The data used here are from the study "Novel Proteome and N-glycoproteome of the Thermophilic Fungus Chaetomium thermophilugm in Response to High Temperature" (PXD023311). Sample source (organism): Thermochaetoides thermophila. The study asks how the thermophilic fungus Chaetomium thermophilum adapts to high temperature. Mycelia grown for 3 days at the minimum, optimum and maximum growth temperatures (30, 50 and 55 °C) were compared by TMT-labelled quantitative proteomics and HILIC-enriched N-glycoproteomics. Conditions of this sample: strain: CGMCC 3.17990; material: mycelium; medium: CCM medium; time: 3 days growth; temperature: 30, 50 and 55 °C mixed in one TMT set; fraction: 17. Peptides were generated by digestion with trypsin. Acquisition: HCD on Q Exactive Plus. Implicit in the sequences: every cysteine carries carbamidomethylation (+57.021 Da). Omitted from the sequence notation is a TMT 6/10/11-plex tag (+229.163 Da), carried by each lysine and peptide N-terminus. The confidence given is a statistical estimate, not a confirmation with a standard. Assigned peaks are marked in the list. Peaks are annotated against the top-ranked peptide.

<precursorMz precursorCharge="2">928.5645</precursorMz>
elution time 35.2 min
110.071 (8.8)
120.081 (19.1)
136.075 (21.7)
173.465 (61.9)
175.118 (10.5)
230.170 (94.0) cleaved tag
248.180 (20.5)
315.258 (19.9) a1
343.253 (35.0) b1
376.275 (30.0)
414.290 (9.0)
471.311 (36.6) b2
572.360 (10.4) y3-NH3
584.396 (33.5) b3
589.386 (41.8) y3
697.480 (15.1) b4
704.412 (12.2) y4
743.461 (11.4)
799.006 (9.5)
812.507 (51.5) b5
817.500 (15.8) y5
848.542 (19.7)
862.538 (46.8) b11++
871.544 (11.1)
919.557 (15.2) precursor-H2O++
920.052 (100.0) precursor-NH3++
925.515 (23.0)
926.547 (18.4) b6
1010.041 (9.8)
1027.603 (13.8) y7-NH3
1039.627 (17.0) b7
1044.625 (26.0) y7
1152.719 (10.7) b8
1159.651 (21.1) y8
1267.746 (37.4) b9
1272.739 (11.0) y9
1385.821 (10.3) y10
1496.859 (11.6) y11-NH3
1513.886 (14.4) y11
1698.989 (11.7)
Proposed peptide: IQLIDNLLDKVN
P(correct): 0.99
Chemical formula: C78[13C]8H148N18[15N]2O24; Theoretical neutral mass: 1855.1184 Da; Matched intensity: 72%; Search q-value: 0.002; Organism: Chaetomium thermophilum; Observed mass: 1855.114 Da; Termini: one end was not made by the enzyme